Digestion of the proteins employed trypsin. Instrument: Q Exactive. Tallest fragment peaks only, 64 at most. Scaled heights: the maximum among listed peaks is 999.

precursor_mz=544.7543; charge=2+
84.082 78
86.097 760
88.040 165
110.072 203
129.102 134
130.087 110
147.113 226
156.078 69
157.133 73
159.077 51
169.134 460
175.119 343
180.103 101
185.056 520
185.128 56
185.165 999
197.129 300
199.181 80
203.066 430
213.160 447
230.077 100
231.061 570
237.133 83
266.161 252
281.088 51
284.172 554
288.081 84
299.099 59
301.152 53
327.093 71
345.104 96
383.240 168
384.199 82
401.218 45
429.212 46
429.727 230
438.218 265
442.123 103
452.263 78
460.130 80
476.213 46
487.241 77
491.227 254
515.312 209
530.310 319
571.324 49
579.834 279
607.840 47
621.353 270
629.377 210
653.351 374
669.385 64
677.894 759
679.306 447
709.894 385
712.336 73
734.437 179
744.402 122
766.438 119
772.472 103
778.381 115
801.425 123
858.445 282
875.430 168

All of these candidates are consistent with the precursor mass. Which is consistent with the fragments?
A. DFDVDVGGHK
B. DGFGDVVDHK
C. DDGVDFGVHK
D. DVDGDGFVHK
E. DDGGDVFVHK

It is E, DDGGDVFVHK. Ion types: b and y; matched: 3 for A, 3 for B, 10 for C, 5 for D and 15 for E.

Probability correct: 99%
Peak annotations: {"231.061": "b2", "284.172": "y2", "203.066": "a2", "530.310": "y4", "858.445": "y8", "266.161": "y2-H2O", "429.727": "y8 2+", "147.113": "y1", "629.377": "y5", "110.072": "imm H", "383.240": "y3", "88.040": "a1", "129.102": "y1-H2O", "801.425": "y7", "744.402": "y6", "130.087": "y1-NH3", "442.123": "b5-H2O", "230.077": "int(DGG)", "345.104": "b4", "288.081": "b3", "460.130": "b5", "84.082": "imm K-NH3", "487.241": "y9 2+", "327.093": "b4-H2O", "401.218": "y7 2+"}